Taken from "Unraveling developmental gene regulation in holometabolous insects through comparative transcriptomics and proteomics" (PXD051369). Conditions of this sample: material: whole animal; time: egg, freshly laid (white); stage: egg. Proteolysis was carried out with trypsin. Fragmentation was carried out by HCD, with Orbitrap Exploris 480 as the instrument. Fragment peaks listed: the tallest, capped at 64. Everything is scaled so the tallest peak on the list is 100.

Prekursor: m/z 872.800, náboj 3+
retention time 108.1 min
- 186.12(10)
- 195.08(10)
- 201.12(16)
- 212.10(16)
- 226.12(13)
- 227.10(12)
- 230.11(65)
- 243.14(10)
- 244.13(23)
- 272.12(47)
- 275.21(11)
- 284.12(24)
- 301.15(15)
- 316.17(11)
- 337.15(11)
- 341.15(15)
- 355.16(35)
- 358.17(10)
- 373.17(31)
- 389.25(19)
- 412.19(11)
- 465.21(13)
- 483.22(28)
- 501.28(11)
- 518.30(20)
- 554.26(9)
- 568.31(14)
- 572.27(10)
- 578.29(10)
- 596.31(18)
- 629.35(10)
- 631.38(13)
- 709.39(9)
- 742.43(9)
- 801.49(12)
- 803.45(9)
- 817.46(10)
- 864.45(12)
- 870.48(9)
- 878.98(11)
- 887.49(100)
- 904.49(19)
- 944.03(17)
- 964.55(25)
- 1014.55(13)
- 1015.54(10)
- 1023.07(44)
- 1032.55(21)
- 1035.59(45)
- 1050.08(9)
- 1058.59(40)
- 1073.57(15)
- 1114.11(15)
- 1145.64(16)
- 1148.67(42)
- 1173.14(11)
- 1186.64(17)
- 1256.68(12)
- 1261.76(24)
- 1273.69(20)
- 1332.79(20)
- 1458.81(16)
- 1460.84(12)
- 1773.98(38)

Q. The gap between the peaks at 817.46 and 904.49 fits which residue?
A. Measured gap 87.03 versus residue mass 87.03: a match to serine (S).

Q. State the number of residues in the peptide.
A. A total of 23 residues.

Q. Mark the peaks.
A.
m/z 201.12: int. VT
m/z 212.10: int. TQ-H2O
m/z 230.11: int. TQ
m/z 244.13: a3
m/z 272.12: b3
m/z 275.21: y2
m/z 301.15: int. TQA
m/z 316.17: int. PAF
m/z 355.16: b4-H2O
m/z 358.17: int. TQAG
m/z 373.17: b4
m/z 389.25: y3
m/z 483.22: b5-H2O
m/z 518.30: y4
m/z 554.26: b6-H2O
m/z 572.27: b6
m/z 631.38: y5
m/z 742.43: int. PAFK[+57.0215]QI
m/z 803.45: y12 2+
m/z 817.46: y6
m/z 878.98: y14-NH3 2+
m/z 887.49: y14 2+
m/z 904.49: y7
m/z 944.03: y15 2+
m/z 1014.55: y8-H2O
m/z 1015.54: y8-NH3
m/z 1023.07: y17 2+
m/z 1032.55: y8
m/z 1050.08: y18-NH3 2+
m/z 1058.59: y18 2+
m/z 1114.11: y19-NH3 2+
m/z 1145.64: y9
m/z 1173.14: y20 2+
m/z 1256.68: y10-NH3
m/z 1273.69: y10
m/z 1458.81: y11
m/z 1773.98: y14

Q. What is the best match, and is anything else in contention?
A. DGVTQAGTLPAFK[+57.0215]QIQSWIENKK, 0.90

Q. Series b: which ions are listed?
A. b3, b4 and b6.